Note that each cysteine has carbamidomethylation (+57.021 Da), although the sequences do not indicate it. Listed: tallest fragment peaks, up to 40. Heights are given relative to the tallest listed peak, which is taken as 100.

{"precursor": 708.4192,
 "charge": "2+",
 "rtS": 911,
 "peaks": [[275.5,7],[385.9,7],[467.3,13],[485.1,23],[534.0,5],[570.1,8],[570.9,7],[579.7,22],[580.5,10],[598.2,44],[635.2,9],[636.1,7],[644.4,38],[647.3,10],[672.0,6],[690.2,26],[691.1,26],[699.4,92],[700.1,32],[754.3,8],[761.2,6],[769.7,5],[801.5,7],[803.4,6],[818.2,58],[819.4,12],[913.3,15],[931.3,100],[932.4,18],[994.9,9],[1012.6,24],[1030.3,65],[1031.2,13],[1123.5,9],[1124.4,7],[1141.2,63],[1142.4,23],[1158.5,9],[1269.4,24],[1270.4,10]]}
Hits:
1) SGIKVLGNGSVEKK: 99%
Theoretical neutral mass: 1414.8144 Da
Mass error: +6.7 ppm
Explained intensity: 61%
Cleavages seen: 8 of 13
From protein: Large ribosomal subunit protein uL15 (rplO, A0A2T5IP64)
Precursor neutral mass: 1414.824 Da
Residues the ladder does not order: S1-I3, G9-S10, V11-K13
Interpreted peaks: 931.3 -> y9; 699.4 -> precursor-H2O 2+; 1030.3 -> y10; 818.2 -> y8; 598.2 -> b6; 1269.4 -> b13; 485.1 -> b5; 579.7 -> y11 2+; 932.4 -> y9 iso1; 913.3 -> b10; 1031.2 -> y10 iso1; 819.4 -> y8 iso1; 1270.4 -> b13 iso1; 647.3 -> y6; 635.2 -> b13 2+; 1123.5 -> b12-H2O; 1158.5 -> y11; 761.2 -> y7

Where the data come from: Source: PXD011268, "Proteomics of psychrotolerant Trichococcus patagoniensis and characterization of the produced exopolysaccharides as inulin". Sample from Trichococcus patagoniensis. Sample conditions: strain: DSM 18806T; material: cells; treatment: growth at 0 °C; extract: French press lysate, in-gel tryptic digest; fraction: gel slice d. The protein sample was treated with trypsin for digestion. For these measurements the instrument was LTQ Orbitrap and fragmentation was done by CID. Fragments were measured at unit resolution, so match them within 0.5 m/z.